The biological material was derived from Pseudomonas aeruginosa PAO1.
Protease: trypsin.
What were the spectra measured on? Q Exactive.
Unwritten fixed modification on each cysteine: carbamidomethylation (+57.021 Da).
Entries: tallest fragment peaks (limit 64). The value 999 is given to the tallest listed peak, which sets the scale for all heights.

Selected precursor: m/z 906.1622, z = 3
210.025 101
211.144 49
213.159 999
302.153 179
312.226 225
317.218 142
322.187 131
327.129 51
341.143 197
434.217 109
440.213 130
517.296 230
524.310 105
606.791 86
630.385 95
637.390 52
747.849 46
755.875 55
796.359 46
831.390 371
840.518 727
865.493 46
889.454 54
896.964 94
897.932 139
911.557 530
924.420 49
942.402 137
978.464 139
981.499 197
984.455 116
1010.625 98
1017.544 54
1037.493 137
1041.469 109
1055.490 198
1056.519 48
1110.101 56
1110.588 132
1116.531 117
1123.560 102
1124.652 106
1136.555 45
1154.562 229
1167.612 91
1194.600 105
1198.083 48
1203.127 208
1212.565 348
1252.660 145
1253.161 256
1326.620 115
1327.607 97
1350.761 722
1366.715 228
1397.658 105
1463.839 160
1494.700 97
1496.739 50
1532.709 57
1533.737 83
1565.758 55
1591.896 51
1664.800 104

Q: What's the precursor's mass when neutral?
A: The value is 2715.465 Da, the product of (m/z − 1.00728) and 3.

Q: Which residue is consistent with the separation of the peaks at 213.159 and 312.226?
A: The gap equals 99.067 and corresponds to valine (V), which has a residue mass of 99.068.

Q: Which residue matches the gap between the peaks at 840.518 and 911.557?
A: Here the gap is 71.039, a match for alanine (A) with its residue mass of 71.037.

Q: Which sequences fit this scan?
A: {"VLVADNAAYAHQLPENVAPLIAELGK": 0.99}

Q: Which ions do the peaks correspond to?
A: y3 317.218, y5 517.296, y6 630.385, y8 840.518, y9 911.557, y10 1010.625, y11 1124.652, y13 1350.761, y14 1463.839, y15 1591.896, y19^2 1017.544, y21^2 1110.101, y22^2 1167.612, y23^2 1203.127, y24^2 1252.660, b2 213.159, b3 312.226, b13 1366.715, y23-NH3^2 1194.600, internal LP 211.144, internal PEN 341.143, internal PENV 440.213, internal PLIAE 524.310, internal PLIAEL 637.390, y24^2 M+1 1253.161

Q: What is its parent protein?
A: Electron transfer flavoprotein subunit alpha (etfA, Q9HZP7), residues 57 to 82.

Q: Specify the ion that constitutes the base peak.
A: The signal at m/z 213.159 corresponds to b2, namely the first 2 residues (VL), charge 1+.

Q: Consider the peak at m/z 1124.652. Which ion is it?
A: For m/z 1124.652, the assignment is y11: the last 11 residues (NVAPLIAELGK), charge 1+.

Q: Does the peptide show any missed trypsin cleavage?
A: The peptide contains none.